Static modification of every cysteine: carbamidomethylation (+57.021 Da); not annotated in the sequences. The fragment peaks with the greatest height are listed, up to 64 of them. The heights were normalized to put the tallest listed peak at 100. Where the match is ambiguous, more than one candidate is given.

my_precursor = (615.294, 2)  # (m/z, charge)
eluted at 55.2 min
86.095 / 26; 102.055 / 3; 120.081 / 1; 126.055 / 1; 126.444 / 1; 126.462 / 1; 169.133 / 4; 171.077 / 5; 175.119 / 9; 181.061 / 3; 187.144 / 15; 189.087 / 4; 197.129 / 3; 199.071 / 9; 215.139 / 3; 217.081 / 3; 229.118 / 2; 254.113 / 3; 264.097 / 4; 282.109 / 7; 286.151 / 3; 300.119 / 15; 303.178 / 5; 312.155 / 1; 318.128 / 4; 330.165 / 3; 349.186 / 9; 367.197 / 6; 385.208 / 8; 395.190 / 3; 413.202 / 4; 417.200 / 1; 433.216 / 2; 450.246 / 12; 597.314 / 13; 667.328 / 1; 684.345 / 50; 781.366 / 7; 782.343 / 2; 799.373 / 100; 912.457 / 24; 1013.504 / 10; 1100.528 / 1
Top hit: ESTIDSFFQR
Confidence in the match: 99%
Chemical formula: C54H80N14O19
Monoisotopic mass: 1228.5724 Da
Intensity explained: 86%
Bonds covered: 9 of 9
Protein: Phosphatidylserine decarboxylase proenzyme 2 (PSD2, A0A8S9A5E1)
Location: 512-521
Observed mass: 1228.573 Da
Fragment assignments:
86.095 / 26 "Imm-L/I"; 102.055 / 3 "a1"; 120.081 / 1 "Imm-F"; 126.055 / 1 "unknown"; 126.444 / 1 "unknown"; 126.462 / 1 "unknown"; 169.133 / 4 "unknown"; 171.077 / 5 "unknown"; 175.119 / 9 "y1"; 181.061 / 3 "unknown"; 187.144 / 15 "int. TI-CO"; 189.087 / 4 "a2"; 197.129 / 3 "int. TI-H2O"; 199.071 / 9 "b2-H2O"; 215.139 / 3 "int. TI"; 217.081 / 3 "b2"; 229.118 / 2 "int. ID"; 254.113 / 3 "unknown"; 264.097 / 4 "unknown"; 282.109 / 7 "unknown"; 286.151 / 3 "y2-NH3"; 300.119 / 15 "b3-H2O"; 303.178 / 5 "y2"; 312.155 / 1 "int. TID-H2O"; 318.128 / 4 "b3"; 330.165 / 3 "int. TID"; 349.186 / 9 "unknown"; 367.197 / 6 "unknown"; 385.208 / 8 "unknown"; 395.190 / 3 "unknown"; 413.202 / 4 "b4-H2O"; 417.200 / 1 "int. STID"; 433.216 / 2 "y3-NH3"; 450.246 / 12 "y3"; 597.314 / 13 "y4"; 667.328 / 1 "unknown"; 684.345 / 50 "y5"; 781.366 / 7 "y6-H2O"; 782.343 / 2 "y6-NH3"; 799.373 / 100 "y6"; 912.457 / 24 "y7"; 1013.504 / 10 "y8"; 1100.528 / 1 "y9"

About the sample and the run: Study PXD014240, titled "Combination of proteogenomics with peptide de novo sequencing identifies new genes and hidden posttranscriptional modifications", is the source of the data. Sample from Sordaria macrospora. The sample: strain: R19027 (wild type); genotype: wild type; genome: PRJNA391581; material: mycelium; time: 7 days; medium: BMM liquid medium; method: trypsin digestion, pH 8. The peptides result from digestion with trypsin.